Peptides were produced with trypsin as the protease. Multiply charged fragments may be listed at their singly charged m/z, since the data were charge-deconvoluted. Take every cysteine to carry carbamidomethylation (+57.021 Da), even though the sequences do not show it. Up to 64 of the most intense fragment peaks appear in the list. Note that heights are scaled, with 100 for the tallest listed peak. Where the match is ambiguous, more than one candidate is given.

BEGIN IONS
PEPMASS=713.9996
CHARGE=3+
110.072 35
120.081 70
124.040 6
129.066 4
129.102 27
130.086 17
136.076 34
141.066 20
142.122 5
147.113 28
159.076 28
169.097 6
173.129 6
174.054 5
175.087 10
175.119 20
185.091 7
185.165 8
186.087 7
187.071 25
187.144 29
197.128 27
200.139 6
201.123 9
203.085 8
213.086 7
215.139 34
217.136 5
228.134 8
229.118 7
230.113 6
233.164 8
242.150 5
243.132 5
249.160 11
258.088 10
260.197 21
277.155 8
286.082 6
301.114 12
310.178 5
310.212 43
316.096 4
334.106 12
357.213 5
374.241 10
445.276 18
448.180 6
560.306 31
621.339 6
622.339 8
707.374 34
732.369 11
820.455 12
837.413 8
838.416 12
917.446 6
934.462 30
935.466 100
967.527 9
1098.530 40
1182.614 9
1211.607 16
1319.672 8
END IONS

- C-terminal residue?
  Lysine (K)

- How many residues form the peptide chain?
  19 residues.

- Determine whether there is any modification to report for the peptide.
  Yes, it is modified: oxidation on M3 and deamidation on N15.

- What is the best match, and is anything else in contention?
  GEM(ox)MDLQHGSAFLFN(deam)ANIK
Estimated probability: 95%
Alternatives: none

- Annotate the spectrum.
  * 120.081 = imm(F)
* 110.072 = imm(H)
* 707.374 = y6
* 560.306 = y5
* 147.113 = y1
* 159.076 = a2
* 129.102 = y1-H2O
* 187.071 = b2
* 260.197 = y2
* 445.276 = y4
* 130.086 = y1-NH3
* 838.416 = y15++
* 301.114 = int N(deam)AN
* 820.455 = y7
* 334.106 = b3
* 374.241 = y3
* 1182.614 = y11
* 967.527 = y8
* 1319.672 = y12
* 448.180 = int FN(deam)AN
* 357.213 = y3-NH3
* 316.096 = b3-H2O